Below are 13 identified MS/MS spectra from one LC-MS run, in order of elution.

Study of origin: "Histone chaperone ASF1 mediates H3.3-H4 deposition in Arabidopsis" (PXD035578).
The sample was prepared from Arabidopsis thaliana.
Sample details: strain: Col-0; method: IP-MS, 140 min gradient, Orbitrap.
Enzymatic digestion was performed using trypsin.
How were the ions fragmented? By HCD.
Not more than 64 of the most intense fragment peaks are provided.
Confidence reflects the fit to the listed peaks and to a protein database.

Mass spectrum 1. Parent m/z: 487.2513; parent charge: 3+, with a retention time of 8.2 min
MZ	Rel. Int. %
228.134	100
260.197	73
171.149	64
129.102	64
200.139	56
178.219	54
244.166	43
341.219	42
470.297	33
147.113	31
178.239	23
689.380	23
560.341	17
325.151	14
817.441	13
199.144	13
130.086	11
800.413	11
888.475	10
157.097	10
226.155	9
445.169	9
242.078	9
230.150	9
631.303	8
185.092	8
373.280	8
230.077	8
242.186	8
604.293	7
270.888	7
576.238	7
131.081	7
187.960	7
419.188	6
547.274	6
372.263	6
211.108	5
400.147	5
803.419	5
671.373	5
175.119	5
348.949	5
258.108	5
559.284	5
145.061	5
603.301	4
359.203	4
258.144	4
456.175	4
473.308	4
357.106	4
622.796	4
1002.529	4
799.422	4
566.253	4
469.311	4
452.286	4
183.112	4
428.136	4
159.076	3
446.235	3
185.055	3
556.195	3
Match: VVGSDNAQESTKPK, probability 99%
Mass error: +0.4 ppm
Intensity explained: 37%
Observed mass: 1458.732 Da
Assignments: y1 147.11, y2 244.17, y3 372.26, y4 473.31, y5 560.34, y6 689.38, y7 817.44, y8 888.48, y9 1002.53, y10^2 559.28, y12^2 631.30, b2 199.14, y1-18 129.10, y1-17 130.09, y2-18 226.16, y6-18 671.37, y7-18 799.42, y7-17 800.41, y12-17^2 622.80, a2 171.15

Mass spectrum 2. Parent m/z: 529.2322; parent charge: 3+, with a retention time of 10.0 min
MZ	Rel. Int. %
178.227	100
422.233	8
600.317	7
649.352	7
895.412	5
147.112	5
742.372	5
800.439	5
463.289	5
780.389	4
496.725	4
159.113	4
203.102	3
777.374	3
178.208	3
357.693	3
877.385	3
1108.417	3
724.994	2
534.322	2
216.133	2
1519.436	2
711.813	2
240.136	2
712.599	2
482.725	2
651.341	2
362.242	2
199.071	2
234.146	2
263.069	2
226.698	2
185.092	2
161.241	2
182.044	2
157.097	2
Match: VSDM(ox)NQDMDATSKK, probability 98%
Mass error: -0.8 ppm
Intensity explained: 16%
Observed mass: 1584.675 Da
Assignments: y1 147.11, y3 362.24, y4 463.29, y5 534.32, y6 649.35, y7 780.39, y8 895.41, a2 159.11

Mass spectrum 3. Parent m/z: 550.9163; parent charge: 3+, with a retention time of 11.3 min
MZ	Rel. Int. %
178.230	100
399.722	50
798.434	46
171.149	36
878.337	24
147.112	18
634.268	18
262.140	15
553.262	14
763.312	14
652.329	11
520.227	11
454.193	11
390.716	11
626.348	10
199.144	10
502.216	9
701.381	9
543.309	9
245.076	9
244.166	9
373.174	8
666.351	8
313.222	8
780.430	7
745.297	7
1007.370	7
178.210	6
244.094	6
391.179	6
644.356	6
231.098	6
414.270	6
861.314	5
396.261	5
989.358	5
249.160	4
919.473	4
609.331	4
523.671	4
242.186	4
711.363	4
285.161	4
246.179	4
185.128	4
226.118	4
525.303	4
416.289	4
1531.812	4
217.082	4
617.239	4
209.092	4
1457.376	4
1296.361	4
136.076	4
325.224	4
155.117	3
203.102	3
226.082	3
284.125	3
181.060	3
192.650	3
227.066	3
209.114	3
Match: KIATETEDENEEDK, probability 99%
Mass error: +0.2 ppm
Intensity explained: 31%
Observed mass: 1649.727 Da
Assignments: y1 147.11, y2 262.14, y3 391.18, y4 520.23, y5 634.27, y6 763.31, y7 878.34, y8 1007.37, b2 242.19, b3 313.22, b4 414.27, b5 543.31, b6 644.36, y3-18 373.17, y4-18 502.22, y5-17 617.24, y6-18 745.30, y7-17 861.31, y8-18 989.36, b4-18 396.26, b5-18 525.30, b6-18 626.35

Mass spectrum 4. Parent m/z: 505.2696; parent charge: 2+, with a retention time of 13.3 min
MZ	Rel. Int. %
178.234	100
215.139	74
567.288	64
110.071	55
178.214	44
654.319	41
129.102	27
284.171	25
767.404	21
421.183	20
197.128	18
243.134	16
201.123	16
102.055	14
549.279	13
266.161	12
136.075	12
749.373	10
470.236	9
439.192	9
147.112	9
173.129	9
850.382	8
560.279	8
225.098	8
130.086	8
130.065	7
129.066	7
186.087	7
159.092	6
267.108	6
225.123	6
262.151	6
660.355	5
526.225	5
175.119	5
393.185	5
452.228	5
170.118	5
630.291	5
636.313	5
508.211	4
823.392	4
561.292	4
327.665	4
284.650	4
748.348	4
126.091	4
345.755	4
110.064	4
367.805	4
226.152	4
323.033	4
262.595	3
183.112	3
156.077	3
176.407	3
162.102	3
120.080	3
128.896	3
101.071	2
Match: EIISPGEHK, probability 99%
Mass error: +0.6 ppm
Intensity explained: 57%
Observed mass: 1008.525 Da
Assignments: y1 147.11, y2 284.17, y4 470.24, y5 567.29, y6 654.32, y6^2 327.67, y7 767.40, b2 243.13, y1-18 129.10, y1-17 130.09, y2-18 266.16, y4-18 452.23, y5-18 549.28, y6-18 636.31, b2-18 225.12, a1 102.06, a2 215.14, int(IS-28) 173.13, int(IS-18) 183.11, int(IS) 201.12, int(EH) 267.11, int(PGEH) 421.18, imm(H) 110.07

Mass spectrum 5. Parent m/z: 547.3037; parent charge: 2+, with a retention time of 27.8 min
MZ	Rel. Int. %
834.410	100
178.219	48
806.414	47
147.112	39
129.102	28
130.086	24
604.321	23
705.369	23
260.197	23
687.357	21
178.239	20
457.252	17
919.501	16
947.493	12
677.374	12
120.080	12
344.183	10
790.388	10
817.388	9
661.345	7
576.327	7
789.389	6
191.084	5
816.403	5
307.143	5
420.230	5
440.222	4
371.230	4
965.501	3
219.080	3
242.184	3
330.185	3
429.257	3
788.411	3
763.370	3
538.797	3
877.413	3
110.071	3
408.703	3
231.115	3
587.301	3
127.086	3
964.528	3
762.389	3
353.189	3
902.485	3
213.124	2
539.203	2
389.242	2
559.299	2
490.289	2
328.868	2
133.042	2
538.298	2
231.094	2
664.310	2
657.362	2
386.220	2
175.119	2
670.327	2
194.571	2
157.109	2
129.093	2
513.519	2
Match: RASAAFTELK, probability 99%
Mass error: +0.1 ppm
Intensity explained: 73%
Observed mass: 1092.593 Da
Assignments: y1 147.11, y2 260.20, y3 389.24, y4 490.29, b4 386.22, b5 457.25, b6 604.32, b7 705.37, b7^2 353.19, b8 834.41, b9 947.49, y1-18 129.10, y1-17 130.09, y3-18 371.23, y9-18 919.50, b5-17 440.22, b6-17 587.30, b7-18 687.36, b7-18^2 344.18, b8-18 816.40, b8-17 817.39, b8-18^2 408.70, a5 429.26, a6 576.33, a7 677.37, a8 806.41, parent-18^2 538.30, parent-17^2 538.80, imm(F) 120.08

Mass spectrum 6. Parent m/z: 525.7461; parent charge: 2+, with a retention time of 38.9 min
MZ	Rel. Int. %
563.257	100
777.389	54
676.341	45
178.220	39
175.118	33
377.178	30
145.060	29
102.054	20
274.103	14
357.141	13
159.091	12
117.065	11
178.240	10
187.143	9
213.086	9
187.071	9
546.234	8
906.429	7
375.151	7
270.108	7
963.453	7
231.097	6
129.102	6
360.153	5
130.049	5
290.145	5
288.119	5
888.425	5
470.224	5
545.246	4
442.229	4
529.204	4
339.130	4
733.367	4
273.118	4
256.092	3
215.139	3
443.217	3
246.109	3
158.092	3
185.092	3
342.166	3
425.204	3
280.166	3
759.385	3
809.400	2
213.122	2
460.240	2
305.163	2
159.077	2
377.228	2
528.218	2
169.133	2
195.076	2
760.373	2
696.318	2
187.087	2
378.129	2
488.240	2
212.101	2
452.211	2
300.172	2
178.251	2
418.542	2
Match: SGETLWSDR, probability 99%
Mass error: -0.1 ppm
Intensity explained: 80%
Observed mass: 1049.478 Da
Assignments: y1 175.12, y2 290.15, y3 377.18, y4 563.26, y5 676.34, y6 777.39, y7 906.43, y8 963.45, b2 145.06, b3 274.10, b4 375.15, b5 488.24, y1-17 158.09, y2-17 273.12, y3-17 360.15, y4-18 545.25, y4-17 546.23, y6-18 759.39, y7-18 888.43, b3-18 256.09, b4-18 357.14, b5-18 470.22, a2 117.07, a3 246.11, a5 460.24, int(GE-28) 159.08, int(GE) 187.07, int(TL-28) 187.14, int(ET-18) 213.09, int(TL) 215.14, int(ET) 231.10, int(GET-18) 270.11, int(GET) 288.12, int(LW) 300.17, imm(E) 102.05, imm(W) 159.09

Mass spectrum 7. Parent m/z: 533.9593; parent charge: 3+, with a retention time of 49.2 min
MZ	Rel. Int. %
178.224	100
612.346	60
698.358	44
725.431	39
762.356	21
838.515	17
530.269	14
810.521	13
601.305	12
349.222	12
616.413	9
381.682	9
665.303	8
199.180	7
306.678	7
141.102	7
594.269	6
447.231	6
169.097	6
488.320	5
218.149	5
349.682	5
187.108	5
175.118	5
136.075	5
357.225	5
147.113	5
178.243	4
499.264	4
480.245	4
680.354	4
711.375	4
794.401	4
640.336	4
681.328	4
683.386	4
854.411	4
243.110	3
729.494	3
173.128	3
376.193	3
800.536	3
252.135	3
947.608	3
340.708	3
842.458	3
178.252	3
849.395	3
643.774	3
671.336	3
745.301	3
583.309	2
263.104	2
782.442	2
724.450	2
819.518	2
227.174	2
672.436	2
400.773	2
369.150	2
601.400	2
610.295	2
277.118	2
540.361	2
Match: LLRNDILPAM(ox)ASNR, probability 99%
Mass error: -0.1 ppm
Intensity explained: 51%
Observed mass: 1598.856 Da
Assignments: y1 175.12, y3 376.19, y4 447.23, y5 594.27, y6 665.30, y7 762.36, y7^2 381.68, b2 227.17, b5 612.35, b5^2 306.68, b6 725.43, b7 838.52, y5-64 530.27, y6-64 601.31, y7-64 698.36, y7-64^2 349.68, a2 199.18, a7 810.52, int(LRND) 499.26

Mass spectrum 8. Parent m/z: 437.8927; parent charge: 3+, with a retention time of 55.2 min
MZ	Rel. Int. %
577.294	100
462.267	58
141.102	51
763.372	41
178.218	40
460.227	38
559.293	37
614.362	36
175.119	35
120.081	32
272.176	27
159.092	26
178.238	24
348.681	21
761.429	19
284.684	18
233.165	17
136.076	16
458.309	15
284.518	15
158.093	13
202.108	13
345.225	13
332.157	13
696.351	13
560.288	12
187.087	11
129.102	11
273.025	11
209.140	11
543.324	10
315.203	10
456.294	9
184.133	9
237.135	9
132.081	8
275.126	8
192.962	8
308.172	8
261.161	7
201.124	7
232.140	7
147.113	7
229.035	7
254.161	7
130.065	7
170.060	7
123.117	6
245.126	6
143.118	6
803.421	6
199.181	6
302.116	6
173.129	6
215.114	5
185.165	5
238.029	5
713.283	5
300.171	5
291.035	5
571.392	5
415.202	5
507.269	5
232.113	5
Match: HHMDGYLLLGR, probability 90%
Mass error: +0.7 ppm
Intensity explained: 12%
Observed mass: 1310.656 Da
Assignments: y1 175.12, y2 232.14, y3 345.23, y4 458.31, y5 571.39, b2 275.13, y1-17 158.09, y2-17 215.11, imm(Y) 136.08
Probably co-isolated: IFASPLAR (2+, m/z 437.76): b2 261.16, y4 456.29, y5 543.32, y6 614.36, y7 761.43

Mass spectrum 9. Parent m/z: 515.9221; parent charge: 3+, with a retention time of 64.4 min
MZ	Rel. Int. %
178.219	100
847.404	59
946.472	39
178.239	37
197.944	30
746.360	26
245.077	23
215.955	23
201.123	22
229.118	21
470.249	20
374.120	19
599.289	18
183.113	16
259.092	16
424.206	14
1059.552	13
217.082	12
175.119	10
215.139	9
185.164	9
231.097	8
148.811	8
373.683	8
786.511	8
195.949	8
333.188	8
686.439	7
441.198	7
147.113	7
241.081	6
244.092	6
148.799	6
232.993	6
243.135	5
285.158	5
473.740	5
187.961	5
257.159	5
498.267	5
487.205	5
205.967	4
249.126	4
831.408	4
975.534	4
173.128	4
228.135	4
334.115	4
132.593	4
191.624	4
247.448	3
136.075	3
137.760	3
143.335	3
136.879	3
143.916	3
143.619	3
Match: LDEEIVTFEHASR, probability 99%
Mass error: -1.7 ppm
Intensity explained: 40%
Observed mass: 1544.744 Da
Assignments: y1 175.12, y3 333.19, y4 470.25, y5 599.29, y6 746.36, y6^2 373.68, y7 847.40, y7^2 424.21, y8 946.47, y8^2 473.74, y9 1059.55, b2 229.12, b4 487.21, a2 201.12, int(DEE) 374.12

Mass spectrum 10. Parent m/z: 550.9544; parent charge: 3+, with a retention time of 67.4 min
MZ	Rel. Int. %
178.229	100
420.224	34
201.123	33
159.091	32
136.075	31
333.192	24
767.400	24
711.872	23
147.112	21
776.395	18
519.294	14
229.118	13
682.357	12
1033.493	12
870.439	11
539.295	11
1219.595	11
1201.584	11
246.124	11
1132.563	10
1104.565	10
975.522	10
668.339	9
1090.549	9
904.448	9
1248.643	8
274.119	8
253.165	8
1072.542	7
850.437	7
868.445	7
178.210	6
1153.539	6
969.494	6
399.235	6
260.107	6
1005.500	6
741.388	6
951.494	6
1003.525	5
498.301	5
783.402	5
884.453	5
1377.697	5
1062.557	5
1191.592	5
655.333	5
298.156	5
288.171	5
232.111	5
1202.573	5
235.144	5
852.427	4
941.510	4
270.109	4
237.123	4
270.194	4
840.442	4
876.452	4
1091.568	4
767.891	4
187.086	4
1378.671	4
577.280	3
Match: VELRPGDTTYVSWK, probability 99%
Mass error: +0.0 ppm
Intensity explained: 56%
Observed mass: 1649.841 Da
Assignments: y1 147.11, y2 333.19, y3 420.22, y4 519.29, y5 682.36, y6 783.40, y7 884.45, y10 1153.54, y10^2 577.28, y11^2 655.33, y12^2 711.87, y13^2 776.40, b2 229.12, b4 498.30, b7 767.40, b8 868.45, b9 969.49, b10 1132.56, b8-18 850.44, b9-18 951.49, a2 201.12, a9 941.51, a10 1104.57, int(SW-28) 246.12, int(PGD) 270.11, int(LR) 270.19, int(SW) 274.12, int(ELR) 399.24, imm(Y) 136.08, imm(W) 159.09

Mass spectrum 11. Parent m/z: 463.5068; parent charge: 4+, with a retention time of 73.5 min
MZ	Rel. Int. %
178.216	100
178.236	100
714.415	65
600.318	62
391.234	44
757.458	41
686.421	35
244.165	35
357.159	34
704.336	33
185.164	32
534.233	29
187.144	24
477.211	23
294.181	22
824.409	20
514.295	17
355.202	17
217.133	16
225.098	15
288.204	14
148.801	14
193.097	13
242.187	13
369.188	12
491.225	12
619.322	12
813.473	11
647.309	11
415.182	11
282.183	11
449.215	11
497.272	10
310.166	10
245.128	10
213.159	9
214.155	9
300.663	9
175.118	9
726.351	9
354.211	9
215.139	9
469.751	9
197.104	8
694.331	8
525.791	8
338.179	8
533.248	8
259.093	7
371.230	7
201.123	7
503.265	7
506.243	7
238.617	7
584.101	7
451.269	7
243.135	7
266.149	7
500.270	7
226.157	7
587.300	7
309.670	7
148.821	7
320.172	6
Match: LKEELSTLLSHPMQPK, probability 99%
Mass error: +0.5 ppm
Intensity explained: 17%
Observed mass: 1849.998 Da
Assignments: y2 244.17, y4 503.27, y5 600.32, y5^2 300.66, y6^2 369.19, y7 824.41, y9^2 525.79, b2 242.19, b3 371.23, b4 500.27, y2-18 226.16, y3-18 354.21

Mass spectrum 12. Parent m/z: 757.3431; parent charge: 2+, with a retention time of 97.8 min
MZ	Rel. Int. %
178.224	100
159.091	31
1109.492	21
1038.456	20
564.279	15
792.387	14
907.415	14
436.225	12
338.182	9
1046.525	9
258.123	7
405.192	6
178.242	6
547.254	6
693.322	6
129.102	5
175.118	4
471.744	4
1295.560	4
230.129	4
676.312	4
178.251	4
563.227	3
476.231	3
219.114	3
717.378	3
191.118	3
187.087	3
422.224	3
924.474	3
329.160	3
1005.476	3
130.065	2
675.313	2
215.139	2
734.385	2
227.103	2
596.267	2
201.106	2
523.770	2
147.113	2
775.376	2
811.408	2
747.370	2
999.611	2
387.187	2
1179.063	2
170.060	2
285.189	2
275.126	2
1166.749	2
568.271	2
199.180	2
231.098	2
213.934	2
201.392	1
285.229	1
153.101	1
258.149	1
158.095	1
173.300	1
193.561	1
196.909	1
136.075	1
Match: FAWAMDVEPEYR, probability 99%
Mass error: +0.6 ppm
Intensity explained: 47%
Observed mass: 1512.672 Da
Assignments: y1 175.12, y2 338.18, y4 564.28, y5 693.32, y6 792.39, y7 907.42, y8 1038.46, y9 1109.49, y10 1295.56, b2 219.11, b3 405.19, b4 476.23, y1-17 158.10, y4-17 547.25, y5-18 675.31, b2-18 201.11, b3-18 387.19, a2 191.12, int(EP) 227.10, int(AW-28) 230.13, int(AW) 258.12, int(AWA) 329.16, imm(Y) 136.08, imm(W) 159.09

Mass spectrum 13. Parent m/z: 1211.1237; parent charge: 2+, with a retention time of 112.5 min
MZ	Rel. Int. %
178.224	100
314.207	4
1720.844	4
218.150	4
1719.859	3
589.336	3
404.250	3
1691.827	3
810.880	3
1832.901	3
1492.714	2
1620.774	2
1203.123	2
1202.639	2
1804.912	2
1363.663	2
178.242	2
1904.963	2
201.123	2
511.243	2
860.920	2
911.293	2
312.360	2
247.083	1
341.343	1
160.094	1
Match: SLLLDC(cam)LYNRDEQVIANSVAK, probability 90%
Mass error: -1.7 ppm
Intensity explained: 20%
Observed mass: 2420.233 Da
Assignments: y2 218.15, y4 404.25, y6 589.34, b2 201.12, b3 314.21, b11 1363.66, b12 1492.71, b13 1620.77, b13^2 810.88, b14 1719.86, b15 1832.90